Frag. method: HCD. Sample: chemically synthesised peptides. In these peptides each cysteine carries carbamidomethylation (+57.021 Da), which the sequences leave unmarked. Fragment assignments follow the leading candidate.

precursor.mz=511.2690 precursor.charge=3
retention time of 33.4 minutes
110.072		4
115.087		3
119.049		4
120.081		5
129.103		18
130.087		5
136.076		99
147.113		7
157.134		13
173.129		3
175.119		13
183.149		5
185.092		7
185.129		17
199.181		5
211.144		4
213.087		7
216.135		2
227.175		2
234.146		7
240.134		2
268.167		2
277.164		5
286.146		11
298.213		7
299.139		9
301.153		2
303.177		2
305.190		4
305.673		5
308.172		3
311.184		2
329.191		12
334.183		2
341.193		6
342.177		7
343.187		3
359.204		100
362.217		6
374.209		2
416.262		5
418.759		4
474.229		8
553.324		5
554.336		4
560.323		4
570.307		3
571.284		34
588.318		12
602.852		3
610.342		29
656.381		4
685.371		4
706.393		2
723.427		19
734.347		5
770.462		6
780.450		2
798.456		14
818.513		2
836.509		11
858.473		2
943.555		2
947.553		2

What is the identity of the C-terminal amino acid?
Arginine, i.e. R.

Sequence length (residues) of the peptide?
Residue count: 14.

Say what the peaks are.
y1 +R 175.119; y3 +PS 359.204; y4 +D 474.229; y5 +P 571.284; y5^2 286.146; y6 +Y 734.347; b6 588.318; b7 +P 685.371; b7^2 343.187; b8 +L 798.456; y3-H2O 341.193; y3-NH3 342.177; b6-H2O 570.307; b7-H2O^2 334.183; b8-H2O 780.450; a6 560.323; a8 770.462; internal LP-CO 183.149; internal PS 185.092; internal LP 211.144; internal PD 213.087; internal GLP 268.167; internal PLY 374.209; immonium Y 136.076

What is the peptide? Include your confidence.
MGTKGLPLYPDPSR
How sure: 99%

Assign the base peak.
What appears at m/z 359.204 is y3, namely the last 3 residues (PSR), charge 1+.

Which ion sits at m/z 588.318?
The m/z 588.318 peak is b6, meaning the first 6 residues (MGTKGL), charge 1+.

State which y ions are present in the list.
y1, y3, y4, y5 and y6.